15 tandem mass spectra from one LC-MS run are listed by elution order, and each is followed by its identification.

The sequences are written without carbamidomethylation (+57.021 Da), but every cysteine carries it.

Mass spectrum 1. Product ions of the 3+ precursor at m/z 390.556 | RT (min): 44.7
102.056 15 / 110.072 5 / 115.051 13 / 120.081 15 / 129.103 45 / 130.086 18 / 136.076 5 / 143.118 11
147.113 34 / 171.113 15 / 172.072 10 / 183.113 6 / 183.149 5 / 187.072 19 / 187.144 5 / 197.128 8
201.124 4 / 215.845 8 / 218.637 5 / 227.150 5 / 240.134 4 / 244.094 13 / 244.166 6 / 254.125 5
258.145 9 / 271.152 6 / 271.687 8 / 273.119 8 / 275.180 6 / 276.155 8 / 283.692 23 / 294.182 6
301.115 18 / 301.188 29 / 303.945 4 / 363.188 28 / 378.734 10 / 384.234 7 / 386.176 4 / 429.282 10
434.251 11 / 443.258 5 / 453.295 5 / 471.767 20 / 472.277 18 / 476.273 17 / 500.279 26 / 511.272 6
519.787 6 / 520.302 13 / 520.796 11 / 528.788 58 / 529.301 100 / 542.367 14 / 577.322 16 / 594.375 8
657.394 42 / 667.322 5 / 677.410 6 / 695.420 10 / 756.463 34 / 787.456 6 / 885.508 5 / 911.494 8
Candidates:
#1 LGGGEVDLKGPK | very strong, 99%
Modified residues: none | Calculated mass: 1168.6452 Da | Matched intensity: 51% | Source protein: AHNAK nucleoprotein (Ahnak, E9Q616) | Residues: 4715-4726
Peaks accounted for: 528.788 is y11 2+ | 129.103 is y1-H2O | 657.394 is y6 | 147.113 is y1 | 756.463 is y7 | 301.188 is y3 | 500.279 is y10 2+ | 471.767 is y9 2+ | 301.115 is int(GGGE) | 130.086 is y1-NH3 | 102.056 is immonium E | 171.113 is b2 | 542.367 is y5 | 244.094 is int(GGE) | 143.118 is a2 | 434.251 is y8-H2O 2+ | 429.282 is y4 | 172.072 is int(GGG) | 378.734 is y7 2+ | 271.687 is y5 2+ | 244.166 is y2 | 519.787 is y11-H2O 2+ | 443.258 is y8 2+ | 885.508 is y8
Another precursor seems to contribute: LNRPLTLSEK/3 at m/z 390.90, with 276.155 is y2 | 363.188 is y3 | 384.234 is b3 | 476.273 is y4 | 577.322 is y5 | 594.375 is b5 | 695.420 is b6 | 787.456 is y7

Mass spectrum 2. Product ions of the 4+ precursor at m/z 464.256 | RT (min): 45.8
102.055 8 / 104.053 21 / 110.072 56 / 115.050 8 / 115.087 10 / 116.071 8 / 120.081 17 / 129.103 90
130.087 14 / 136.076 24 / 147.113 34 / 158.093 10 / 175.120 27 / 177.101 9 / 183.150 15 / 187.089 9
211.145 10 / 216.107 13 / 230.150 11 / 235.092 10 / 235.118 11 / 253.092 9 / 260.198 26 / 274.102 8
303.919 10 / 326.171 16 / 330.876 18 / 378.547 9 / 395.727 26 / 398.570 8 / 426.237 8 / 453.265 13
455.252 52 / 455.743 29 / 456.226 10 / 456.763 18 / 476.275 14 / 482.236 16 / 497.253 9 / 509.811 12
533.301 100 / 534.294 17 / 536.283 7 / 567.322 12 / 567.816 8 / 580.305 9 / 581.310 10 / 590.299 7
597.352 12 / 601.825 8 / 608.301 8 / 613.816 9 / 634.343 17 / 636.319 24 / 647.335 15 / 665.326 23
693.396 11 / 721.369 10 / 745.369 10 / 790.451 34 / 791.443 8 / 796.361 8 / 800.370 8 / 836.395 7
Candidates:
#1 TKHDVKVPLDSTGSELK | very strong, 99%
Modified residues: none | Calculated mass: 1852.9894 Da | Matched intensity: 51% | Source protein: Ubiquitin domain-containing protein UBFD1 (Ubfd1, Q78JW9) | Residues: 154-170
Peaks accounted for: 533.301 is y5 | 129.103 is y1-H2O | 110.072 is immonium H | 147.113 is y1 | 790.451 is b7-H2O | 395.727 is b7-H2O 2+ | 260.198 is y2 | 634.343 is y6 | 482.236 is b4 | 326.171 is int(PLD) | 476.275 is y4 | 130.087 is y1-NH3 | 453.265 is b8 2+ | 567.322 is b10 2+ | 509.811 is b9 2+ | 230.150 is b2 | 581.310 is b5 | 721.369 is y7 | 378.547 is b10 3+ | 274.102 is int(GSE) | 601.825 is b11-H2O 2+ | 791.443 is b7-NH3 | 102.055 is immonium E | 836.395 is y8

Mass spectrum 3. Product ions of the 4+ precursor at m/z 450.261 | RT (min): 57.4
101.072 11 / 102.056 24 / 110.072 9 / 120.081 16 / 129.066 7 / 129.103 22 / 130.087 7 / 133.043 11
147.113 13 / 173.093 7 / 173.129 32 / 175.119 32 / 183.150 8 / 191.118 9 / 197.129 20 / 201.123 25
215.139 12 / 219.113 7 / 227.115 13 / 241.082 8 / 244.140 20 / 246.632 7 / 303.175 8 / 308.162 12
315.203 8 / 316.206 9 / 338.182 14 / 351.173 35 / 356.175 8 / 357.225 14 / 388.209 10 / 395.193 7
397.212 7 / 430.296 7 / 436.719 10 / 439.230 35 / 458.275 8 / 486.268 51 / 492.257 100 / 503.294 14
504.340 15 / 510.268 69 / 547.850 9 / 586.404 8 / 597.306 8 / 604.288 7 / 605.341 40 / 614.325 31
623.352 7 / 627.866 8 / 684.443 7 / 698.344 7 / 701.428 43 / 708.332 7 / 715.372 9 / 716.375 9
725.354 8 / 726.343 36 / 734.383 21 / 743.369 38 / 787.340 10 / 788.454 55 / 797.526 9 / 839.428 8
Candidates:
#1 ELTSICSPIISKPKPK | strong, 90%
Modified residues: only the fixed ones | Calculated mass: 1797.0070 Da | Matched intensity: 12% | Source protein: Heat shock 70 kDa protein 4 (Hspa4, Q61316) | Residues: 775-790
Peaks accounted for: 102.056 is a1 | 129.103 is y1-H2O | 504.340 is y9 2+ | 147.113 is y1 | 215.139 is a2 | 133.043 is immonium C(cam) | 547.850 is y10 2+ | 797.526 is y7 | 627.866 is y11 2+ | 684.443 is y6 | 130.087 is y1-NH3

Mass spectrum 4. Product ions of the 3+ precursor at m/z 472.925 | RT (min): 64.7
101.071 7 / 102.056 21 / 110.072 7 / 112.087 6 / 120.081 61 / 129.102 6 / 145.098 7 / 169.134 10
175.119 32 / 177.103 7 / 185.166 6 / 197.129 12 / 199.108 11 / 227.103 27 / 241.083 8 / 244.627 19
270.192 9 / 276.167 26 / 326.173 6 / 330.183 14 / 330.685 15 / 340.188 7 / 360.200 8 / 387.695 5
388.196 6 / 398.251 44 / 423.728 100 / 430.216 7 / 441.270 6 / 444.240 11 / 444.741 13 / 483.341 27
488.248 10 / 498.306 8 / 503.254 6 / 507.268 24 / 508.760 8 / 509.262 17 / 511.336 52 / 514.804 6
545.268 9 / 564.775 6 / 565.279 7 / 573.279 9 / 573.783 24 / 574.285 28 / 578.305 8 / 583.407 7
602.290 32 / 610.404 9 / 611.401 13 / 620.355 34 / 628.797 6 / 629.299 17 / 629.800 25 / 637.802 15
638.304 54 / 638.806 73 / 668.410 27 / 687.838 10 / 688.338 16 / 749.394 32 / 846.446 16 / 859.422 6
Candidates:
#1 IREVLGFGGPDTR | very strong, 99%
Modified residues: none | Calculated mass: 1415.7521 Da | Matched intensity: 22% | Source protein: 1-phosphatidylinositol 4,5-bisphosphate phosphodiesterase beta-3 (Plcb3, P51432) | Residues: 86-98
Peaks accounted for: 120.081 is immonium F | 602.290 is y6 | 175.119 is y1 | 668.410 is b6 | 276.167 is y2 | 102.056 is immonium E | 244.627 is y4 2+ | 488.248 is y4 | 545.268 is y5 | 270.192 is b2 | 498.306 is b4 | 112.087 is immonium R-NH3
Another precursor seems to contribute: VPELFANR/2 at m/z 473.26, with 197.129 is b2 | 326.173 is b3 | 360.200 is y3 | 507.268 is y4 | 620.355 is y5 | 749.394 is y6 | 846.446 is y7

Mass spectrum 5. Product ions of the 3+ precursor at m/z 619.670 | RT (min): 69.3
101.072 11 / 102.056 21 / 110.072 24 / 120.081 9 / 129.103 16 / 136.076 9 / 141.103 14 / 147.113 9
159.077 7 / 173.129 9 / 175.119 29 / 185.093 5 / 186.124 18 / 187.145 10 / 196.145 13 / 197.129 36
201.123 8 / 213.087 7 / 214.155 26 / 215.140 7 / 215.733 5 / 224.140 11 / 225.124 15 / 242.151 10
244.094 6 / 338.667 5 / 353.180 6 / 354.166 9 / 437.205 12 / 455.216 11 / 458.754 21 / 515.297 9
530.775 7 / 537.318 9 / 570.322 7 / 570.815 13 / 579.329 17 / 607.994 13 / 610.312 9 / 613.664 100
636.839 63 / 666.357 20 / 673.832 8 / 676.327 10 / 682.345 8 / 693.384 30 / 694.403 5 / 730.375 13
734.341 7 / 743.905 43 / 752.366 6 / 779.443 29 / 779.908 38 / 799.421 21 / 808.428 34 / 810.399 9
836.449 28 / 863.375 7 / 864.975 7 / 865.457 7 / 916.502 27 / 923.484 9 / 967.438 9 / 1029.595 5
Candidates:
#1 QLETIDQLHLEYAKR | very strong, 99%
Modified residues: none | Calculated mass: 1855.9792 Da | Matched intensity: 71% | Source protein: Alpha-actinin-4 (Actn4, P57780) | Residues: 523-537
Peaks accounted for: 613.664 is parent-H2O 3+ | 636.839 is y10 2+ | 743.905 is y12 2+ | 197.129 is int(TI-H2O) | 808.428 is y13 2+ | 693.384 is y11 2+ | 175.119 is y1 | 779.443 is y6 | 916.502 is y7 | 214.155 is a2 | 110.072 is immonium H | 102.056 is immonium E | 458.754 is y7 2+ | 799.421 is y13-H2O 2+ | 666.357 is y5 | 579.329 is y9 2+ | 225.124 is b2-NH3 | 570.815 is y9-NH3 2+ | 224.140 is b2-H2O | 101.072 is a1 | 455.216 is b4-NH3 | 187.145 is int(TI-CO) | 242.151 is b2 | 354.166 is b3-NH3 | 136.076 is immonium Y | 537.318 is y4 | 923.484 is b8-H2O | 515.297 is y8 2+ | 810.399 is b7-H2O | 682.345 is b6-H2O | 530.775 is b9-H2O 2+ | 215.140 is int(TI) | 570.322 is y9-H2O 2+ | 864.975 is y14 2+ | 244.094 is int(DQ) | 353.180 is b3-H2O | 1029.595 is y8

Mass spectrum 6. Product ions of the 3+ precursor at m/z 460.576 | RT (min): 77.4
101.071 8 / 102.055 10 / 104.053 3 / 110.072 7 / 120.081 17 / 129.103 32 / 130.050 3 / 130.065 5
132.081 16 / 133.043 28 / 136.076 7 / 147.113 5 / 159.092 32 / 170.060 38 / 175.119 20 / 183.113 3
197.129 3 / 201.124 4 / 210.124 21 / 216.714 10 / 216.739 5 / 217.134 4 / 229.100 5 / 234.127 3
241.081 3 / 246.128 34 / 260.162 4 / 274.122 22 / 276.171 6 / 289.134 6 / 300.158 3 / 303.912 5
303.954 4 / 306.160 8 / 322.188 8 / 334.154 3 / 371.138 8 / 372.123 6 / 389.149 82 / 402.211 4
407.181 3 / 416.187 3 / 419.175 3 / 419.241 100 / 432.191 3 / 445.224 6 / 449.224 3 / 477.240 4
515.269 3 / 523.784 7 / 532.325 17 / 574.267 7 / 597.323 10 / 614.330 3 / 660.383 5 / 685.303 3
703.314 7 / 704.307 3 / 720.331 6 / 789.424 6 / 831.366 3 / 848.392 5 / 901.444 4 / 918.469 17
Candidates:
#1 WFKEEQLPFR | very strong, 99%
Modified residues: none | Calculated mass: 1378.7034 Da | Matched intensity: 47% | Source protein: SH2 domain-containing protein 4A (Sh2d4a, Q9D7V1) | Residues: 293-302
Peaks accounted for: 419.241 is y3 | 159.092 is immonium W | 210.124 is y3 2+ | 175.119 is y1 | 918.469 is y7 | 120.081 is immonium F | 532.325 is y4 | 102.055 is immonium E | 597.323 is y9 2+ | 306.160 is a2 | 322.188 is y2 | 101.071 is immonium Q | 574.267 is b4-NH3 | 523.784 is y8 2+ | 703.314 is b5-NH3 | 789.424 is y6 | 445.224 is b3-NH3 | 276.171 is int(FK) | 720.331 is b5 | 848.392 is b6 | 660.383 is y5 | 402.211 is y3-NH3 | 901.444 is y7-NH3 | 515.269 is y8-NH3 2+ | 831.366 is b6-NH3 | 334.154 is b2 | 416.187 is b6-NH3 2+

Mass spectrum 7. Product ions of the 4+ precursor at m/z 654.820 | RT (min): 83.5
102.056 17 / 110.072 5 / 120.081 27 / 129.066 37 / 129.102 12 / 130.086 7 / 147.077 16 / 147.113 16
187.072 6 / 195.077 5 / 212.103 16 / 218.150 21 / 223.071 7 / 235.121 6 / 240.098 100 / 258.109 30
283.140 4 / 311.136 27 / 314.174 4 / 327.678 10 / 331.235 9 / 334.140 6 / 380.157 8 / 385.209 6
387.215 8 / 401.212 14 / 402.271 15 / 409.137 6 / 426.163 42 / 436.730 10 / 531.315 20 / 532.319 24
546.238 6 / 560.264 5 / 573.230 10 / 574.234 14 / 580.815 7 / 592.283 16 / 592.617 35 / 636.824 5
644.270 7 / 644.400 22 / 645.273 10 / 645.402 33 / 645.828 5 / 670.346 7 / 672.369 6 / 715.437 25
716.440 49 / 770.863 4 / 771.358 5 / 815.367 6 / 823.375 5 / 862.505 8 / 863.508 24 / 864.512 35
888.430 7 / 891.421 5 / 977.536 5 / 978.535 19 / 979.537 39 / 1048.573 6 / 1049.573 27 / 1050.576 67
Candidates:
#1 RFHVNFAVGQDDGADVAFHFNPR | strong, 90%
Modified residues: none | Calculated mass: 2615.2418 Da | Matched intensity: 8%
Peaks accounted for: 120.081 is immonium F | 401.212 is b6 2+ | 436.730 is b7 2+ | 327.678 is b5 2+ | 670.346 is y5 | 815.367 is b15 2+ | 891.421 is b17-H2O 2+ | 110.072 is immonium H | 823.375 is y15 2+
Another precursor seems to contribute: EQADFAIEALAK/2 at m/z 653.34, with 147.113 is y1 | 218.150 is y2 | 258.109 is b2 | 331.235 is y3 | 402.271 is y4 | 531.315 is y5 | 644.400 is y6 | 715.437 is y7 | 862.505 is y8 | 977.536 is y9 | 1048.573 is y10

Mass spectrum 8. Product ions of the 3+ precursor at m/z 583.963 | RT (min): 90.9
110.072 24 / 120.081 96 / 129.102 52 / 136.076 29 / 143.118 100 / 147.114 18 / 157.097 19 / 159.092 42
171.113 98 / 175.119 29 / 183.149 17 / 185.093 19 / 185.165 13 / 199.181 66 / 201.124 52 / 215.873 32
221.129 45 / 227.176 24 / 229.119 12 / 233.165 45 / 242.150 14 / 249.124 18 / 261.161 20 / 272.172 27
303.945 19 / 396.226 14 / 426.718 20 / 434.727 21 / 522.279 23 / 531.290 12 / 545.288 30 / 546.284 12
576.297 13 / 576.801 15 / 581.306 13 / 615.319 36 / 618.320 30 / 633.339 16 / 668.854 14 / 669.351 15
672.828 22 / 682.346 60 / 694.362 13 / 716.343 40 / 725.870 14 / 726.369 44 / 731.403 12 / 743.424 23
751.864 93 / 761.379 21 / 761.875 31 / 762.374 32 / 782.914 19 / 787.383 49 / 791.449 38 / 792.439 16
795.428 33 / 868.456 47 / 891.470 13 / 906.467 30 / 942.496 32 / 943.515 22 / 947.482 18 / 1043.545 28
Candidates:
#1 DLM[Oxidation]ADLKSEISGDLAR | strong, 90%
Modified residues: oxidation on M3 | Calculated mass: 1748.8615 Da | Matched intensity: 13%
Peaks accounted for: 201.124 is a2 | 762.374 is y14 2+ 13C2 | 761.875 is y14 2+ 13C | 618.320 is y6 | 175.119 is y1 | 761.379 is y14 2+ | 947.482 is y9 | 531.290 is y5 | 731.403 is y7 | 229.119 is b2

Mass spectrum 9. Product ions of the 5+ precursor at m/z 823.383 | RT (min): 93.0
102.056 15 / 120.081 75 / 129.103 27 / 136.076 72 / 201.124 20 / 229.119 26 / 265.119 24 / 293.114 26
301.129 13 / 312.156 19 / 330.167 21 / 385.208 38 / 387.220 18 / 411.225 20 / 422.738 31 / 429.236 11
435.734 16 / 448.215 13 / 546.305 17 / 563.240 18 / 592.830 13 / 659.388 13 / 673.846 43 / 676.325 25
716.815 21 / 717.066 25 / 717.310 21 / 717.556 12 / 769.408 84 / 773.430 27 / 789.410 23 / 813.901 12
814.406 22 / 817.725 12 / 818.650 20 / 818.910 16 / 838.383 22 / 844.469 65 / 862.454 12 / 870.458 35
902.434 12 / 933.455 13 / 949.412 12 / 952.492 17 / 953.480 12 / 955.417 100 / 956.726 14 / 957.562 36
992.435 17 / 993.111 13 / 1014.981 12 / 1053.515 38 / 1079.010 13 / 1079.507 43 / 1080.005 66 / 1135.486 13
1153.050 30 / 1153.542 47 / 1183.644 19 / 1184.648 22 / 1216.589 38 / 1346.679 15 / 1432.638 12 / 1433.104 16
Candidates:
#1 RFEIINAIYEPTEEECEWKPDEEDEVSEELKEK | strong, 90%
Modified residues: only the fixed ones | Calculated mass: 4111.8732 Da | Matched intensity: 32% | Source protein: Nucleosome assembly protein 1-like 1 (Nap1l1, P28656) | Residues: 117-149
Peaks accounted for: 955.417 is y23 3+ | 120.081 is immonium F | 136.076 is immonium Y | 844.469 is b7 | 957.562 is b8 | 422.738 is b7 2+ | 129.103 is y1-H2O | 773.430 is b6 | 838.383 is y14 2+ | 387.220 is b6 2+ | 546.305 is b4 | 102.056 is immonium E | 659.388 is b5 | 862.454 is y7 | 902.434 is y15 2+

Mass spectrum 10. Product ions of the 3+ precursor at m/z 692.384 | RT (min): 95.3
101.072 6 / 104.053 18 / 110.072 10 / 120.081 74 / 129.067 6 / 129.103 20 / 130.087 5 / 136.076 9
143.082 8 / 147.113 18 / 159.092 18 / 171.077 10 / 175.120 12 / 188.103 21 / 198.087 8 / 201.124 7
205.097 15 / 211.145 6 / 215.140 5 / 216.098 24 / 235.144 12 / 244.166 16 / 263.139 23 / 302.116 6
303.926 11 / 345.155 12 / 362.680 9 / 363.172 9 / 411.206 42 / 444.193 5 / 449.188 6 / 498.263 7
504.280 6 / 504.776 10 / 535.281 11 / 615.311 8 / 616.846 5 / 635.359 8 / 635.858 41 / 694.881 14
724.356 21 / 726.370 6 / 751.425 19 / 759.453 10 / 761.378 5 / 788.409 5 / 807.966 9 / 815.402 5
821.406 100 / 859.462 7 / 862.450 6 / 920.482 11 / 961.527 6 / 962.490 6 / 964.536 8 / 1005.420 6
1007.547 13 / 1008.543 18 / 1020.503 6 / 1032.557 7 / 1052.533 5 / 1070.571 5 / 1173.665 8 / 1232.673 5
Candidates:
#1 FGANAILGVSLAVCKAGAVEK | very strong, 99%
Modified residues: only the fixed ones | Calculated mass: 2074.1245 Da | Matched intensity: 25%
Peaks accounted for: 120.081 is immonium F | 129.103 is y1-H2O | 751.425 is b15 2+ | 147.113 is y1 | 205.097 is b2 | 694.881 is y14 2+ | 807.966 is y16 2+ | 964.536 is y20 2+ | 1032.557 is y10 | 961.527 is y9 | 862.450 is y8 | 1232.673 is y12 | 130.087 is y1-NH3 | 444.193 is b5-NH3 | 616.846 is y12 2+
Another precursor seems to contribute: NTFWDVDGSMVPPEWHR/3 at m/z 691.65, with 175.120 is y1 | 216.098 is b2 | 498.263 is y3 | 724.356 is y5 | 821.406 is y6 | 920.482 is y7

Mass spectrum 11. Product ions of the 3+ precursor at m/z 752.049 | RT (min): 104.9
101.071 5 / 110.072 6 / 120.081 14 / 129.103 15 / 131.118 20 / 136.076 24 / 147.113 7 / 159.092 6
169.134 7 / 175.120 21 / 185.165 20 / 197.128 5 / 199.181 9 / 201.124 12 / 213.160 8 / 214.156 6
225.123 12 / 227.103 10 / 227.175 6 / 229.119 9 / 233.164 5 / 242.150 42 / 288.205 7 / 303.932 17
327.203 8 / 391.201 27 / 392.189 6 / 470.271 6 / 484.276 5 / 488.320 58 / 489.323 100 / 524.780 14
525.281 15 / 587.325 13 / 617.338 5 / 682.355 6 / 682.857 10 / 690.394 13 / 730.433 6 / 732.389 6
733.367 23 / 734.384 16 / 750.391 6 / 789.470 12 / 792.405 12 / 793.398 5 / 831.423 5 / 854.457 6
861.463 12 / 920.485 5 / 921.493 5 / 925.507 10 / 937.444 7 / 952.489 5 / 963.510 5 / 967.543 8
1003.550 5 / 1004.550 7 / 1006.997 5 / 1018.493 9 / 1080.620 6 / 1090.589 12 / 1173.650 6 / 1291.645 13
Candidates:
#1 LQLDYVDLYIMHYPVPM[Oxidation]K | strong, 90%
Modified residues: oxidation on M17 | Calculated mass: 2253.1214 Da | Matched intensity: 27% | Source protein: Aldo-keto reductase family 1 member C13 (Akr1c13, Q8VC28) | Residues: 106-123
Peaks accounted for: 242.150 is b2 | 391.201 is y3 | 136.076 is immonium Y | 733.367 is y6-NH3 | 129.103 is y1-H2O | 587.325 is y5 | 225.123 is b2-NH3 | 1018.493 is y8 | 327.203 is y3-CH4SO | 147.113 is y1 | 732.389 is b6 | 214.156 is a2 | 110.072 is immonium H | 750.391 is y6 | 101.071 is immonium Q | 1006.997 is y16 2+
Another precursor seems to contribute: KVQHQDALQISDVVMASLLR/3 at m/z 751.08, with 175.120 is y1 | 288.205 is y2 | 488.320 is y4 | 690.394 is y6 | 789.470 is y7 | 1090.589 is y10

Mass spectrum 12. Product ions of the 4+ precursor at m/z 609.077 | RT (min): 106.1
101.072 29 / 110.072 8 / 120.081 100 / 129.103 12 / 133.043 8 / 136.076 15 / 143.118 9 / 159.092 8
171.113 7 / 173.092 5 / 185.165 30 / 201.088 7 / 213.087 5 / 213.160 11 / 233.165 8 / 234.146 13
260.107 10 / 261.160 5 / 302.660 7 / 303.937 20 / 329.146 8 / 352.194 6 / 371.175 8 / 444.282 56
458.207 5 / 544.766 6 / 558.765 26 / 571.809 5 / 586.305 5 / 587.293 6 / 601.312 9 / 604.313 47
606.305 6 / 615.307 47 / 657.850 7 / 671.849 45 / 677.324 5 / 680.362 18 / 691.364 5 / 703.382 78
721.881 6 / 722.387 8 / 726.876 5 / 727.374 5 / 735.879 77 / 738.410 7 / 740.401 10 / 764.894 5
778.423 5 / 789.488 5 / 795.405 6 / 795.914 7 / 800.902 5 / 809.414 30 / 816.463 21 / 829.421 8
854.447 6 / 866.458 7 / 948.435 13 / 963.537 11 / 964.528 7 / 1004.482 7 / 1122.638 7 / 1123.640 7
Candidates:
#1 AEQPHTFHPALLQFLVCPLSK | very strong, 99%
Modified residues: only the fixed ones | Calculated mass: 2432.2675 Da | Matched intensity: 77% | Source protein: Protein preY, mitochondrial (Pyurf, Q9D1C3) | Residues: 42-62
Peaks accounted for: 120.081 is immonium F | 703.382 is y6 | 735.879 is b13 2+ | 444.282 is y4 | 615.307 is b11 2+ | 604.313 is y5 | 671.849 is b12 2+ | 185.165 is int(LV-CO) | 809.414 is b14 2+ | 101.072 is immonium Q | 558.765 is b10 2+ | 816.463 is y7 | 234.146 is y2 | 948.435 is b8 | 129.103 is y1-H2O | 213.160 is int(LV) | 963.537 is y8 | 260.107 is int(VC) | 371.175 is int(CPL) | 110.072 is immonium H | 329.146 is b3 | 233.165 is int(FL-CO) | 133.043 is immonium C(cam) | 201.088 is b2 | 302.660 is y5 2+ | 352.194 is y6 2+ | 606.305 is b11-H2O 2+ | 173.092 is a2 | 586.305 is y5-H2O | 727.374 is b13-H2O 2+ 13C | 726.876 is b13-H2O 2+ | 458.207 is int(CPLS) | 261.160 is int(FL) | 800.902 is b14-NH3 2+

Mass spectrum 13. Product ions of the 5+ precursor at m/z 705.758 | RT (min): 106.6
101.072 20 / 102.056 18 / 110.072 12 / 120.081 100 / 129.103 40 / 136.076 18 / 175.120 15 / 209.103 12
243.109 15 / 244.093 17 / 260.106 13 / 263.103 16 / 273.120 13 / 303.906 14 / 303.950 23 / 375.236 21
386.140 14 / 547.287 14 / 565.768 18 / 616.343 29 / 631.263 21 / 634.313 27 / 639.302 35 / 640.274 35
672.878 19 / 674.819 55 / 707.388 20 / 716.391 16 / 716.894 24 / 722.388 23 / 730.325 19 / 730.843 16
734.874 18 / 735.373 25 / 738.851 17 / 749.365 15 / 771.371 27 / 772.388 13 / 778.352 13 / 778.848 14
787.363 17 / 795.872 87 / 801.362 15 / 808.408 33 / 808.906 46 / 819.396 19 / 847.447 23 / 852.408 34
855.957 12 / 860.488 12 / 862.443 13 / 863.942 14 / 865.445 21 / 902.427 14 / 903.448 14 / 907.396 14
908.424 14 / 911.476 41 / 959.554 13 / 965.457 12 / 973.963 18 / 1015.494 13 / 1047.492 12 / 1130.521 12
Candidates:
#1 KIKVDEFVTGNLSFDQINQAFDLMHSGDSIR | very strong, 99%
Modified residues: none | Calculated mass: 3523.7406 Da | Matched intensity: 62% | Source protein: Alcohol dehydrogenase class-3 (Adh5, P28474) | Residues: 339-369
Peaks accounted for: 120.081 is immonium F | 795.872 is y14 2+ | 674.819 is y12 2+ | 911.476 is b16 2+ | 639.302 is y11 2+ | 852.408 is y15 2+ | 616.343 is b11 2+ | 771.371 is y7 | 634.313 is y6 | 716.894 is b13 2+ 13C | 847.447 is b15 2+ | 375.236 is y3 | 101.072 is immonium Q | 707.388 is b13-H2O 2+ | 730.325 is y13-NH3 2+ | 672.878 is b12 2+ | 102.056 is immonium E | 973.963 is y17 2+ | 565.768 is y10 2+ | 244.093 is int(DQ) | 738.851 is y13 2+ | 787.363 is y14-NH3 2+ | 716.391 is b13 2+ | 263.103 is int(FD) | 175.120 is y1 | 243.109 is int(NQ) | 547.287 is y5 | 902.427 is y8 | 273.120 is int(TGN) | 959.554 is b8 | 1015.494 is y9 | 1130.521 is y10 | 860.488 is b7 | 1047.492 is y18 2+ | 965.457 is y17-NH3 2+ | 110.072 is immonium H

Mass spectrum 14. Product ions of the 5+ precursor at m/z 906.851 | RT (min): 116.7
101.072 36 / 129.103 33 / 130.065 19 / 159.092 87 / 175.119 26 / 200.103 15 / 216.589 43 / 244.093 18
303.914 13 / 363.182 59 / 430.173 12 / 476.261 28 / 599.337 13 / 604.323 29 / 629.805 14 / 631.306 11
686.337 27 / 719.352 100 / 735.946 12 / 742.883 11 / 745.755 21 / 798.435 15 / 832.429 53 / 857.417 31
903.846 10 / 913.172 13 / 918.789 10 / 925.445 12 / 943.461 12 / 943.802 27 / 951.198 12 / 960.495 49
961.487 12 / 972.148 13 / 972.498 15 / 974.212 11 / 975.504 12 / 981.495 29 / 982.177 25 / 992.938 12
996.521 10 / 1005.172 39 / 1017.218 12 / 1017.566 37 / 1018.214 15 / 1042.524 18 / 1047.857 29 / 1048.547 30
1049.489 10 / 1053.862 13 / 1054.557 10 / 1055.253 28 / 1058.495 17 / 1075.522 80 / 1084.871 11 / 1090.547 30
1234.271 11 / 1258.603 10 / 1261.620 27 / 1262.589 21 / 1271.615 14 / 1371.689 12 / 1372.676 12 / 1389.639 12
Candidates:
#1 KIEDLGAAMEEALILDNKYTEHSTVGLAQQWDQLDQLGMR | strong, 90%
Modified residues: none | Calculated mass: 4529.2207 Da | Matched intensity: 62% | Source protein: Spectrin alpha chain, non-erythrocytic 1 (Sptan1, P16546) | Residues: 2264-2303
Peaks accounted for: 719.352 is y6 | 159.092 is immonium W | 1075.522 is y9 | 363.182 is y3 | 832.429 is y7 | 960.495 is y8 | 1005.172 is b28 3+ | 101.072 is immonium Q | 1090.547 is b30 3+ | 981.495 is b27 3+ | 1047.857 is b29 3+ | 604.323 is y5 | 476.261 is y4 | 1261.620 is y10 | 943.802 is b26 3+ | 686.337 is b13 2+ | 175.119 is y1 | 244.093 is int(DQ) | 1058.495 is y9-NH3 | 798.435 is b8 | 200.103 is int(AQ) | 629.805 is b12 2+ | 1053.862 is y27 3+ | 599.337 is b5 | 1371.689 is b13 | 1389.639 is y11 | 430.173 is int(QWD) | 943.461 is y8-NH3 | 742.883 is b14 2+ | 631.306 is y10 2+ | 1258.603 is b12

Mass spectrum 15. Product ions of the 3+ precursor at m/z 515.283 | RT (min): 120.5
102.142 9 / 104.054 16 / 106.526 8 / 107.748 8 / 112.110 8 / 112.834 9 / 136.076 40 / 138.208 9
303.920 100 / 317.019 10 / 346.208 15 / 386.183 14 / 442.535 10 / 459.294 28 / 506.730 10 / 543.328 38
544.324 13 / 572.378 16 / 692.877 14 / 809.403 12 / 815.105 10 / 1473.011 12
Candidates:
#1 TFHIFYYLLAGAK | strong, 90%
Modified residues: none | Calculated mass: 1542.8235 Da | Matched intensity: 31% | Source protein: Myosin-11 (Myh11, O08638) | Residues: 280-292
Peaks accounted for: 136.076 is immonium Y | 459.294 is y5 | 572.378 is y6 | 346.208 is y4 | 386.183 is b3 | 809.403 is b6

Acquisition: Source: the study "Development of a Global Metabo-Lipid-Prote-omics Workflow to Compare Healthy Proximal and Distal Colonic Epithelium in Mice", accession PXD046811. Taxonomy: Mus musculus. Recorded for this sample: genotype: wild type; health: healthy. The digest was prepared with trypsin. Instrument: Q Exactive HF-X (fragmentation by HCD).